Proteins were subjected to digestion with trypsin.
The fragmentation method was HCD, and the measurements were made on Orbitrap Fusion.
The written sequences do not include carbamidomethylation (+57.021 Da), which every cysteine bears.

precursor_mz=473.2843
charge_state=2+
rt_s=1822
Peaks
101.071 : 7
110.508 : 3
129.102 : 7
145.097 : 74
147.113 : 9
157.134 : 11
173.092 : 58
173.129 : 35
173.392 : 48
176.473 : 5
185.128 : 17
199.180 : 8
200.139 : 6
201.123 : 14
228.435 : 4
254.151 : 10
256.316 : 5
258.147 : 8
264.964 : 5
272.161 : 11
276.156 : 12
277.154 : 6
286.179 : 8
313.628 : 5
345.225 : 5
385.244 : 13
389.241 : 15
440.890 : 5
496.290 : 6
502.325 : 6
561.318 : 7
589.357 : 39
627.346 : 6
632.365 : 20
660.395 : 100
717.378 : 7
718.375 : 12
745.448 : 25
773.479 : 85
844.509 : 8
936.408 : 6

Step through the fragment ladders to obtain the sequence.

The precursor's neutral mass is 944.554 Da, given m/z 473.2843 and charge 2+.

y ions read from the C-terminal end; the starting point is water plus a proton (19.018):
y1 147.113: +128.095 = K
y2 276.156: +129.043 = E
y3 389.241: +113.085 = L/I
y4 502.325: +113.084 = L/I
y5 589.357: +87.032 = S
y6 660.395: +71.038 = A
y7 773.479: +113.084 = L/I
y8 844.509: +71.030 = A
From the last y ion to the intact peptide (MH+): 101.05 = T

Starting from a proton (1.007), the b series reads from the N-terminus:
b2 173.092: +172.085 = perhaps A + T (order unknown)
b3 286.179: +113.087 = L/I

The sequence assigned to this spectrum is TAIASLLEK, and its computed mass is 944.554 Da. The masses do not tell L from I, so that choice is not read from the ladders.

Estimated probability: 99%
What each peak is:
  129.10 y1-18
  145.10 a2
  147.11 y1
  157.13 int. AI-28
  173.09 b2
  173.13 int. SL-28
  185.13 int. AI
  201.12 int. SL
  254.15 int. IAS-18
  258.15 y2-18
  272.16 int. IAS
  276.16 y2
  286.18 b3
  385.24 int. IASL
  389.24 y3
  502.33 y4
  589.36 y5
  660.40 y6
  773.48 y7
  844.51 y8